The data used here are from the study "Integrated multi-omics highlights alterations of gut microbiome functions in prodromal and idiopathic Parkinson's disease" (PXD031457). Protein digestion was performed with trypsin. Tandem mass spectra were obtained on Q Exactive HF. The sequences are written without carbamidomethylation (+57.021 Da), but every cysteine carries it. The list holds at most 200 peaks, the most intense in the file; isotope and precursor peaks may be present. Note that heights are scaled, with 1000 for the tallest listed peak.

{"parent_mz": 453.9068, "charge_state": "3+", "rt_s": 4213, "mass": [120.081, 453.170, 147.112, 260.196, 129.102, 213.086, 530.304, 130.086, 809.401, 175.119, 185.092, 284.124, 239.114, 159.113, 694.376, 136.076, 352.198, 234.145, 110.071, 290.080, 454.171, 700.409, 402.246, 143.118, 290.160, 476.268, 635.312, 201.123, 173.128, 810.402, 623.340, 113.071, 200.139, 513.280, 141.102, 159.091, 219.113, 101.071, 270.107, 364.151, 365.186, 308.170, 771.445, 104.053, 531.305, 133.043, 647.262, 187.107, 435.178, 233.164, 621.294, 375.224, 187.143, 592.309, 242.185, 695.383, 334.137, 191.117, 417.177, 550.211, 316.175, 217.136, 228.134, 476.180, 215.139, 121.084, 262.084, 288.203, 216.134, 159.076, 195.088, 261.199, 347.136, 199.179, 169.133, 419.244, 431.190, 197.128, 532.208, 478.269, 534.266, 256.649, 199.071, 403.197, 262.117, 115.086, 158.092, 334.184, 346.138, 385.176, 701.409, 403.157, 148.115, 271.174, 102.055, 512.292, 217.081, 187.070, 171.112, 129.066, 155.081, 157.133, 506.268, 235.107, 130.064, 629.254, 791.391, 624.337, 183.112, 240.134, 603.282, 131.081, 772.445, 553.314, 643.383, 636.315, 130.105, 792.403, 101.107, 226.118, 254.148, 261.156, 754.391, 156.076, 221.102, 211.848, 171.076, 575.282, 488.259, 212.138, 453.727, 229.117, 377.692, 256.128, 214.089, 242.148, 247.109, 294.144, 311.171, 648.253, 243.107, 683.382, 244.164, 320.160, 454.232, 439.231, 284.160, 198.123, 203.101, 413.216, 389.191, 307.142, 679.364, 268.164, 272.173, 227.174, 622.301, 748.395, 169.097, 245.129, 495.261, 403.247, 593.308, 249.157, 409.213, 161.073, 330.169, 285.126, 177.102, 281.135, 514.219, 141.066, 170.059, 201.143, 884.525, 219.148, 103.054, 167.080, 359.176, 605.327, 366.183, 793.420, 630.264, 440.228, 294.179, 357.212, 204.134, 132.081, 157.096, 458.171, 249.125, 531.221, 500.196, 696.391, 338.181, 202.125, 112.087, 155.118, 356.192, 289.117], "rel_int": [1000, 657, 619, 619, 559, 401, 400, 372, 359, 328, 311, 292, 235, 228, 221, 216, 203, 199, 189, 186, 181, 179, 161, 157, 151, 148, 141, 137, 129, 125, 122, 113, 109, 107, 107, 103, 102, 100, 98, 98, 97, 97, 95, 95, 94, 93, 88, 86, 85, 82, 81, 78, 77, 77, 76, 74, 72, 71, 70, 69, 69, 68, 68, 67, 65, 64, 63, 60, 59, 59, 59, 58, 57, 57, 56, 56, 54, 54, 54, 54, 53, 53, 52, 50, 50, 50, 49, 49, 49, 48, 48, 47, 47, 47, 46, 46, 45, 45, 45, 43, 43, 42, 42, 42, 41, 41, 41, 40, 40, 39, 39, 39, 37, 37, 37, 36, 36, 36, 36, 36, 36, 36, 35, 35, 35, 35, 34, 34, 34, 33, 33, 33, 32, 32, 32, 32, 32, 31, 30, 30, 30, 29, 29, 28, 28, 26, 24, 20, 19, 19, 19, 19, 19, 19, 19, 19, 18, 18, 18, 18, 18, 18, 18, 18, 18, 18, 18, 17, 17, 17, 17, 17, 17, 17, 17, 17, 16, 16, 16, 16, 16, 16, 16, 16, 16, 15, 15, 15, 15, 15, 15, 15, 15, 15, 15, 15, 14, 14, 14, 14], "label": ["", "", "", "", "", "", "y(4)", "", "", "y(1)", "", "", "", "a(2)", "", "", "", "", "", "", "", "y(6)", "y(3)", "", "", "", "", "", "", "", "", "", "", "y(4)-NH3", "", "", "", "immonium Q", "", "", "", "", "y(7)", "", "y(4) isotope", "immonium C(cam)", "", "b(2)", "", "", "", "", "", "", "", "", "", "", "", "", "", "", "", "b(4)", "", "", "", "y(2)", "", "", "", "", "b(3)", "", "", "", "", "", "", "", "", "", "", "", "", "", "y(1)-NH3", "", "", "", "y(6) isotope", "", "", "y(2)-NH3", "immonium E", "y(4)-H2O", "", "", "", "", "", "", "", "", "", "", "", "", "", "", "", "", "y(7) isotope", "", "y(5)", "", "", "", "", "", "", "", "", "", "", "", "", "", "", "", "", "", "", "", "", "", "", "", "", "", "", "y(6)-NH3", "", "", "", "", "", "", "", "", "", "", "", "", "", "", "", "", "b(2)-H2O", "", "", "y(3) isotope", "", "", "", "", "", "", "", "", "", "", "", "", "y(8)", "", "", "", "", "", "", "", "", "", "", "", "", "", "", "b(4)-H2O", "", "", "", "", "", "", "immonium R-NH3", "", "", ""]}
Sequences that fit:
#1 SVCEIAGIQNIR 90%
Modifications: only the fixed ones; Formula: C56H98N18O19S; Monoisotopic mass: 1358.6976 Da; Precursor error: +0.7 ppm; Intensity explained: 15%; Cleavages seen: 10 of 11; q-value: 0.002; Precursor neutral mass: 1358.699 Da; Residues the ladder does not order: S1-V2